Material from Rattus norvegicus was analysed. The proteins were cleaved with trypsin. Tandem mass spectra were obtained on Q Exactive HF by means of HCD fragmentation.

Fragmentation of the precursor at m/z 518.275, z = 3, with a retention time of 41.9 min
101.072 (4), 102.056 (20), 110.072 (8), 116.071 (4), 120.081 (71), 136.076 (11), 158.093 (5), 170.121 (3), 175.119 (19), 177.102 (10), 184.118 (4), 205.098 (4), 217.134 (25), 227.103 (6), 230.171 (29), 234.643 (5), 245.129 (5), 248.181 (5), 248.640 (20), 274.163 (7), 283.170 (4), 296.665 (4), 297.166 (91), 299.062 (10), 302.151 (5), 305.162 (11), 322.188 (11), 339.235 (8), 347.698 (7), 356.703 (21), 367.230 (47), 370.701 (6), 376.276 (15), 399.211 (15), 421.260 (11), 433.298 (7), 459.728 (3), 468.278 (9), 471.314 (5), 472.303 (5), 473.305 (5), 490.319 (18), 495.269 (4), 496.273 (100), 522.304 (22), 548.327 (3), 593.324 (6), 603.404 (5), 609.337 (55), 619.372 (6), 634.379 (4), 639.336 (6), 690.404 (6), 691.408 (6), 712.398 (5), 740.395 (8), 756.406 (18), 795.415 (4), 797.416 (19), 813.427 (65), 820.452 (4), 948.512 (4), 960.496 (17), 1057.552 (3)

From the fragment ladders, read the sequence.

The neutral mass is 1551.803 Da for the 3+ precursor at m/z 518.275.

The y ions, taken from the C-terminus, build up from water plus a proton (19.018):
y1 175.119: +156.101 = R
y2 322.188: +147.069 = F
y3 421.260: +99.072 = V
y4 522.304: +101.044 = T
y5 609.337: +87.033 = S
y6 756.406: +147.069 = F
y7 813.427: +57.021 = G
y8 960.496: +147.069 = F
y9 1057.552: +97.056 = P
From: last y ion; to: whole peptide (MH+); difference: 495.26 = a gap that fits E + H, after taking off the terminal +229.16 (order open)

b series, read from the N-terminus, beginning at a proton (1.007):
b1 367.230: +366.223 = H with the terminal +229.16
b2 496.273: +129.043 = E
b3 593.324: +97.051 = P
b4 740.395: +147.071 = F
b5 797.416: +57.021 = G

The peptide that matches is (tmt)-HEPFGFSTVFR, with a calculated mass of 1551.804 Da.

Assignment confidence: high
Identified fragments: 496.273: b2; 297.166: b3^2; 120.081: Imm-F; 813.427: y7; 609.337: y5; 367.230: b1; 230.171: tag ion; 217.134: int. PF-CO; 522.304: y4; 102.056: Imm-E; 248.640: b2^2; 175.119: y1; 797.416: b5; 756.406: y6; 960.496: y8; 399.211: b5^2; 421.260: y3; 305.162: y2-NH3; 322.188: y2; 177.102: int. FG-CO; 468.278: a2; 339.235: a1; 110.072: Imm-H; 740.395: b4; 370.701: b4^2; 227.103: int. EP; 593.324: b3; 245.129: int. PF; 302.151: int. PFG; 712.398: a4; 158.093: y1-NH3; 184.118: b1^2; 795.415: y7-H2O; 205.098: int. FG; 1057.552: y9